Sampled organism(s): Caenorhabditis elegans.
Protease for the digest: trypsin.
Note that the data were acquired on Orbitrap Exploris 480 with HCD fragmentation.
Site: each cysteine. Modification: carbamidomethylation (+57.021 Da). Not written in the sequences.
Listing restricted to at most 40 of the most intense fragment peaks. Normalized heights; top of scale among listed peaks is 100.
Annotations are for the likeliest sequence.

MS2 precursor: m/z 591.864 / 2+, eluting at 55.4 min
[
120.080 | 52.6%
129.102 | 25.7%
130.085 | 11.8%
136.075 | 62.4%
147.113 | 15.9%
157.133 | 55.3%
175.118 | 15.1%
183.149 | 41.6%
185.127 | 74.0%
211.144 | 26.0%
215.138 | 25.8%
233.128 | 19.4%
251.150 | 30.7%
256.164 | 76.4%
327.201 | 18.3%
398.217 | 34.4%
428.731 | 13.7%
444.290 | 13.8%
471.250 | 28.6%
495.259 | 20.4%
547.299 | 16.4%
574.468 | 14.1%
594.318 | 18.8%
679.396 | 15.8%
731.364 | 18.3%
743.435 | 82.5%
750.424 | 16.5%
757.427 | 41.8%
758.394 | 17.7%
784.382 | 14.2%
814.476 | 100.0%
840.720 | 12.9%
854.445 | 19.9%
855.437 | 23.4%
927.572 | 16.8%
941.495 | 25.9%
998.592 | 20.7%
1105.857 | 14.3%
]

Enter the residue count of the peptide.
Residue count: 12.

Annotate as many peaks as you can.
  175.118 y(1)
  444.290 y(4)
  743.435 y(7)
  814.476 y(8)
  998.592 y(10)
  185.127 b(2)
  256.164 b(3)
  157.133 a(2)

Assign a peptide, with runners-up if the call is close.
ALALAGLEVLGR - secure, 99%

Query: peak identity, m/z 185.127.
The peak at m/z 185.127 is the ion b(2), which here means the first 2 residues (AL), charge 1+.